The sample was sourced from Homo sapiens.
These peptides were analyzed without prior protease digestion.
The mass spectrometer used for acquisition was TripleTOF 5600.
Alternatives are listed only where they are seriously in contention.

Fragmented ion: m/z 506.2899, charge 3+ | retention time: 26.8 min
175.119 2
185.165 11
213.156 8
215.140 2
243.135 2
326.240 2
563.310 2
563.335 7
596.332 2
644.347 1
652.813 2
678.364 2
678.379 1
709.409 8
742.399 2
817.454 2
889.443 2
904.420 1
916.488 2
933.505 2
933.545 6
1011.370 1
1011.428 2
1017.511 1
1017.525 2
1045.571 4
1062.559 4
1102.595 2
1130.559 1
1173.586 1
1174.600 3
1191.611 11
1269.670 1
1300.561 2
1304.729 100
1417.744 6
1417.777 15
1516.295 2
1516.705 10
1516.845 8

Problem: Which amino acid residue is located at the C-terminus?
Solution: R, that is, arginine.

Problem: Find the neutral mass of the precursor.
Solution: Mass (neutral) 1515.848 Da, computed as (m/z − 1.00728) × 3.

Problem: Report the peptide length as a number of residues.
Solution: Length: 12 residues.

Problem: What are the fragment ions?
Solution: y1 +R (175.119), y4 +FQL (563.335), y5 +D (678.364), y7 +VR (933.545), y8 +E (1062.559), y9 +E (1191.611), y9^2 (596.332), y10 +L (1304.729), y11 +I (1417.777), y11^2 (709.409), b2 +VI (213.156), b3 +L (326.240), y6-NH3 (817.454), y7-NH3 (916.488), y8-NH3 (1045.571), y9-H2O (1173.586), y9-NH3 (1174.600), y10-NH3^2 (644.347), a2 (185.165), prec (1516.845), int. LE-CO (215.140), int. LE (243.135)

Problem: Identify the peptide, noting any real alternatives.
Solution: {"VILEEVRDFQLR": "99%"}